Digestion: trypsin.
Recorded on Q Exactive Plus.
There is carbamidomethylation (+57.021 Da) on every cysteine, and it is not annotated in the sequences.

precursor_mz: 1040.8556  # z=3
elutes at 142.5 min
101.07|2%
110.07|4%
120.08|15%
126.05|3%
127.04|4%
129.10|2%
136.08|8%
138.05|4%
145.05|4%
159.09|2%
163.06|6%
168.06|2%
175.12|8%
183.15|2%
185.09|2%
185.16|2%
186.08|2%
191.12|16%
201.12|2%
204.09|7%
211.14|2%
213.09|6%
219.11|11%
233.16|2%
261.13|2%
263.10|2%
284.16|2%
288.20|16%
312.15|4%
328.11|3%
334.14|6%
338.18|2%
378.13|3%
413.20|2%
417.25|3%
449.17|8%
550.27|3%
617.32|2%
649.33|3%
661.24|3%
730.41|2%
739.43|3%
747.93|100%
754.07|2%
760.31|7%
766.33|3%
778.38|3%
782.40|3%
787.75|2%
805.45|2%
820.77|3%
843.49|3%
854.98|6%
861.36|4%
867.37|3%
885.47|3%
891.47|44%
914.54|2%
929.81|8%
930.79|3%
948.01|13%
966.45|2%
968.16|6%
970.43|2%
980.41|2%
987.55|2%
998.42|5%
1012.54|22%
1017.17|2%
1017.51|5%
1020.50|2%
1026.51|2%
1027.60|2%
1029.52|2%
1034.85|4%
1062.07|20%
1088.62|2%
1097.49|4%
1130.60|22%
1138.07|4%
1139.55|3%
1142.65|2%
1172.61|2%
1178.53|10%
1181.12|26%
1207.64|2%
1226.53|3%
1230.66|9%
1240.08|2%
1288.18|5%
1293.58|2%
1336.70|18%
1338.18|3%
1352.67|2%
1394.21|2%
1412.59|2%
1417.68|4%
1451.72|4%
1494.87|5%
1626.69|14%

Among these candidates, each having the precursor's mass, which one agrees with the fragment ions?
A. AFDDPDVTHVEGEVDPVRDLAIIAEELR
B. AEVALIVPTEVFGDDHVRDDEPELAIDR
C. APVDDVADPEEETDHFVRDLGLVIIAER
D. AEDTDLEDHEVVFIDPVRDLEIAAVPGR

A (AFDDPDVTHVEGEVDPVRDLAIIAEELR). Ion types: b and y; matched: 36 for A, 1 for B, 1 for C and 1 for D.

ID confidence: near certain, 99%
Fragment ions: 110.07 -> imm. H, 120.08 -> imm. F, 175.12 -> y(1), 185.09 -> internal-DP-28, 191.12 -> a(2), 201.12 -> internal-VT, 213.09 -> internal-DP, 219.11 -> b(2), 263.10 -> internal-FD, 288.20 -> y(2), 312.15 -> internal-PDV, 328.11 -> internal-DDP, 334.14 -> b(3), 338.18 -> internal-VTH, 378.13 -> internal-FDD, 413.20 -> internal-PDVT, 417.25 -> y(3), 449.17 -> b(4), 617.32 -> y(5), 649.33 -> internal-PDVTHV, 661.24 -> b(6), 730.41 -> y(6), 739.43 -> y(13)-17(2+), 747.93 -> y(13)(2+), 760.31 -> b(7), 805.45 -> y(14)(2+), 843.49 -> y(7), 854.98 -> y(15)(2+), 861.36 -> b(8), 914.54 -> y(8), 929.81 -> y(25)(3+), 948.01 -> y(17)(2+), 970.43 -> a(9), 980.41 -> b(9)-18, 998.42 -> b(9), 1012.54 -> y(18)(2+), 1017.17 -> y(27)(3+), 1017.51 -> y(27)(3+) iso1, 1027.60 -> y(9), 1034.85 -> precursor-18(3+), 1062.07 -> y(19)(2+), 1097.49 -> b(10), 1130.60 -> y(20)(2+), 1139.55 -> b(21)(2+), 1142.65 -> y(10), 1172.61 -> y(21)-17(2+), 1181.12 -> y(21)(2+), 1226.53 -> b(11), 1230.66 -> y(22)(2+), 1288.18 -> y(23)(2+), 1336.70 -> y(24)(2+), 1352.67 -> b(25)(2+), 1394.21 -> y(25)(2+), 1412.59 -> b(13), 1451.72 -> y(26)(2+), 1494.87 -> y(13), 1626.69 -> b(15)